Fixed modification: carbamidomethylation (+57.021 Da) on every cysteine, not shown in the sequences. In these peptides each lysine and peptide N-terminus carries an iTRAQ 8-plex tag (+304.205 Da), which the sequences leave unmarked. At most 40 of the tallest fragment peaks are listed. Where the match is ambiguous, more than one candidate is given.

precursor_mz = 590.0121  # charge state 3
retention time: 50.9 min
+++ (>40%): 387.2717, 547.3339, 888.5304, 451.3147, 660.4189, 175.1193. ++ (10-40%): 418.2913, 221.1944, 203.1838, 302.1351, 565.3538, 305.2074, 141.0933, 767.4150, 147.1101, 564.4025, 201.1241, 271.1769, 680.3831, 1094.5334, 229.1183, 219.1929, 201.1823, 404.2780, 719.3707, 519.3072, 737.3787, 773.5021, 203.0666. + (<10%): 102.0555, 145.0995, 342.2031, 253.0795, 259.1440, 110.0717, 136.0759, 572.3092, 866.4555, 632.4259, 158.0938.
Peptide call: LEILDLSDNK 99%
Mods: only the fixed ones
Precursor error: -5.3 ppm
Backbone bonds with an ion: 9 of 9
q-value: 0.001
Observed mass: 1767.014 Da
Cleavage: one end was not made by the enzyme
Order not fixed by the main ion series: none
Peak labels: b2 547.3339; b5 888.5304; y1 451.3147; b3 660.4189; b1 418.2913; y2 565.3538; y4 767.4150; int(LS) 201.1241; y3 680.3831; int(LD) 229.1183; b4 773.5021; int(SD) 203.0666; imm. E 102.0555; a3 632.4259

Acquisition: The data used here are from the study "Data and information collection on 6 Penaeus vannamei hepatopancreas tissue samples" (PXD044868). This one is from Penaeus vannamei. The peptides come from proteins digested with trypsin. Instrument | Q Exactive HF.